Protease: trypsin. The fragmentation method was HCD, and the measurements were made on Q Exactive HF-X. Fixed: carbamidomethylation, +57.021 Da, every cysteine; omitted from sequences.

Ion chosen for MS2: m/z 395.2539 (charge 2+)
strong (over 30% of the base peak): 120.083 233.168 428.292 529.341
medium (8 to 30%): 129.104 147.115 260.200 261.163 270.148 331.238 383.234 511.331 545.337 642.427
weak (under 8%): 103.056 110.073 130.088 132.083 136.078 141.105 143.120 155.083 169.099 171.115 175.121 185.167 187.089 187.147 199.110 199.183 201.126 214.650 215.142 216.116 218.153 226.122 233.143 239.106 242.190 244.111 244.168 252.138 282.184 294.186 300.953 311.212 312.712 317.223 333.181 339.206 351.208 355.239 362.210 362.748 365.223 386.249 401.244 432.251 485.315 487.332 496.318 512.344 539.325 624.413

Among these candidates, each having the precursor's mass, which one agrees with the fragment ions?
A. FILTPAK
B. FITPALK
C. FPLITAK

B, i.e. FITPALK.

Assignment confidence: 99%
Fragment ions: F immonium = 120.083; y1-H2O = 129.104; y1-NH3 = 130.088; int(PA-CO) = 141.105; y1 = 147.115; int(PA) = 169.099; int(TP-CO) = 171.115; int(IT-CO) = 187.147; int(TP) = 199.110; y4^2 = 214.650; int(IT) = 215.142; a2 = 233.168; y2-H2O = 242.190; int(TPA-H2O) = 252.138; y2 = 260.200; b2 = 261.163; int(TPA) = 270.148; int(PAL) = 282.184; y6-H2O^2 = 312.712; y3 = 331.238; b3 = 362.210; int(ITPA) = 383.234; precursor-H2O^2 = 386.249; y4 = 428.292; y5-H2O = 511.331; y5 = 529.341; y6-H2O = 624.413; y6 = 642.427